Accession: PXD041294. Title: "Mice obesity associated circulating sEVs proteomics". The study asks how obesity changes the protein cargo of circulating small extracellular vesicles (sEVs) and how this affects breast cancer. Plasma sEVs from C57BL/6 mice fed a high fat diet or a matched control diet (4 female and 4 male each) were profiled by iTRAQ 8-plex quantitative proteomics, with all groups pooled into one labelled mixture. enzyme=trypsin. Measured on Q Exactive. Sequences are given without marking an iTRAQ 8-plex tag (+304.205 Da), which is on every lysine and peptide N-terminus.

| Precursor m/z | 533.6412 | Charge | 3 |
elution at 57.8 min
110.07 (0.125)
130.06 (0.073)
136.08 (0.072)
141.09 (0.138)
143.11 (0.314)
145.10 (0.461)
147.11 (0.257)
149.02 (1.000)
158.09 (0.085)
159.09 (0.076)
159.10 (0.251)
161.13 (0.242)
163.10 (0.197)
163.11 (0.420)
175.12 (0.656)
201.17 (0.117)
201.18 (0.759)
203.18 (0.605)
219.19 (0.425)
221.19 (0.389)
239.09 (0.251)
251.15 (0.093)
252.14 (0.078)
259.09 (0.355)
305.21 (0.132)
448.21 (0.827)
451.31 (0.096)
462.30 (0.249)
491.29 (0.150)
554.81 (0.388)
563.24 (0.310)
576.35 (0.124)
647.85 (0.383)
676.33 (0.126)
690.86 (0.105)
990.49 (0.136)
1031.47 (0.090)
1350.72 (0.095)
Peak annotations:
y1-NH3	158.09
Imm-W	159.09
y1	175.12
y4	448.21
b2++	462.30
b1	491.29
y7++	554.81
y5	563.24
b4++	576.35
y6	676.33
Best candidate: WKIDGSER
Chance of being right: 0.99
Could also be: none
Formula: C57[13C]14H115N19[15N]2O20; Calculated monoisotopic mass: 1597.9038 Da; Mass error: -1.2 ppm; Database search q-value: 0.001; Precursor neutral mass: 1597.902 Da